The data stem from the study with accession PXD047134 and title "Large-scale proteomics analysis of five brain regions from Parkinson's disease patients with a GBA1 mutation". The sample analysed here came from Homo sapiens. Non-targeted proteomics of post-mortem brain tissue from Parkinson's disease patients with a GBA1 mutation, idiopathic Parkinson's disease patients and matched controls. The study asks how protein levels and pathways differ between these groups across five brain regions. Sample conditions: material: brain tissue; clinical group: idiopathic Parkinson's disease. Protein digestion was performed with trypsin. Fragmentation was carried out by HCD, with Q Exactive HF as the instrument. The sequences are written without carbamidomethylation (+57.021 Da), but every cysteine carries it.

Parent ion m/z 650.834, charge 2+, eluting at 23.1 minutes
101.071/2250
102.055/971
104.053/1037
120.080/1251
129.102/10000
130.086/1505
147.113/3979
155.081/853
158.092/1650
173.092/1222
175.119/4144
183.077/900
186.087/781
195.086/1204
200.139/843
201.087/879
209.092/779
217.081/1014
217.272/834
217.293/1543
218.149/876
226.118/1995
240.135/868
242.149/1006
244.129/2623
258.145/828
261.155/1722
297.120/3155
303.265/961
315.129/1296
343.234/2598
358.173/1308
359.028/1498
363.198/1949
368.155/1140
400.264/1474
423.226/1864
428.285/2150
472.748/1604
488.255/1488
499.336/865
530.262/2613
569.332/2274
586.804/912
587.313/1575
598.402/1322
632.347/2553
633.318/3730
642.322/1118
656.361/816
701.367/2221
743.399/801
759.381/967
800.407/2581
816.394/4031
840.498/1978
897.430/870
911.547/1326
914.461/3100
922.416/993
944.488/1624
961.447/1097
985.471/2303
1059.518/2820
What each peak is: a2 at 101.07 | y1-NH3 at 158.09 | y1 at 175.12 | b3 at 242.15 | internal KDN at 358.17 | y8(2+) at 472.75 | y4 at 488.26 | y9(2+) at 530.26 | y10(2+) at 586.80 | precursor-NH3(2+) at 642.32 | y6 at 701.37 | y7 at 816.39 | y8 at 944.49 | y9 at 1059.52
What it could be:
1. GAIDKDNVNQAR, 99%
Chemical formula: C52H89N19O20; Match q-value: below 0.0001; Neutral mass: 1299.653 Da